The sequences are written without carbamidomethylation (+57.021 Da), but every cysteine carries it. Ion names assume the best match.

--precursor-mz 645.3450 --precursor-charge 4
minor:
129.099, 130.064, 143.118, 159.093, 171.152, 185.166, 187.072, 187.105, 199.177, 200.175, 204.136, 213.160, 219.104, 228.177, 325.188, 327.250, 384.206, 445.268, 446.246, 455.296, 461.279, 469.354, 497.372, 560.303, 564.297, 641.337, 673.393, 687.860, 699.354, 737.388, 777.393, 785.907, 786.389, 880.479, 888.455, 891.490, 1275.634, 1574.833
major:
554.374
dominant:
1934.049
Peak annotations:
m/z 1275.634: y13
m/z 1574.833: y16
m/z 687.860: y14(2+)
m/z 673.393: y7
m/z 560.303: y6
m/z 737.388: y15(2+)
m/z 641.337: y19(3+)
m/z 891.490: b8
m/z 187.105: y2-17
m/z 204.136: y2
m/z 325.188: int(IPN)
m/z 446.246: b8(2+)
Rank 1: GKIPNFYALTVVGDKNGMIGLGEGK
Reliability: probable
Chemical formula: C116H188N30O34S
Calculated mass: 2577.3625 Da
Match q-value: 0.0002
Measured neutral mass: 2577.351 Da

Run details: Experimental condition: organism: Schwanniomyces etchellsii; strain: CECT 11406; material: yeast cells. Cleavage enzyme: trypsin. The experiment used TripleTOF 6600+ as its mass spectrometer.